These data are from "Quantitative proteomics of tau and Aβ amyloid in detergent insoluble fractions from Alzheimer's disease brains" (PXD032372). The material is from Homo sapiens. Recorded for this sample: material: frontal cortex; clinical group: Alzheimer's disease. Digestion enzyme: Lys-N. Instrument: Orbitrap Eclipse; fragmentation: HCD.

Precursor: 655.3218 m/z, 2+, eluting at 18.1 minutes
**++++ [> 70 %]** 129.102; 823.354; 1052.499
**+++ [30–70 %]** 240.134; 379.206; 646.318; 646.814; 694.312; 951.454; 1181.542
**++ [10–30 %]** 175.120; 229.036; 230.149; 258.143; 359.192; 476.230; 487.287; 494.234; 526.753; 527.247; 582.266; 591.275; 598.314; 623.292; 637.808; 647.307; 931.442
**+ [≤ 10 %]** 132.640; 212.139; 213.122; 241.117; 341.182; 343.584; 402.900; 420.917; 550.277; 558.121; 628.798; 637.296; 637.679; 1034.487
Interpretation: KETKEAEDGFR [firm, 99%]
Elemental formula: C55H88N16O21
Monoisotopic mass: 1308.6310 Da
Cleavages seen: 8 of 10
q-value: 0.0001
Precursor neutral mass: 1308.629 Da
Order taken from the database: A6-E7, G9-F10
Fragment ions: 175.12 is y1; 230.15 is a2; 240.13 is b2-18; 241.12 is b2-17; 258.14 is b2; 341.18 is b3-18; 359.19 is b3; 379.21 is y3; 476.23 is y8^2; 487.29 is b4; 494.23 is y4; 526.75 is y9^2; 582.27 is y10-18^2; 591.28 is y10^2; 598.31 is b5-18; 646.32 is precursor-18^2; 646.81 is precursor-17^2; 694.31 is y6; 823.35 is y7; 931.44 is b8; 951.45 is y8; 1034.49 is y9-18; 1052.50 is y9; 1181.54 is y10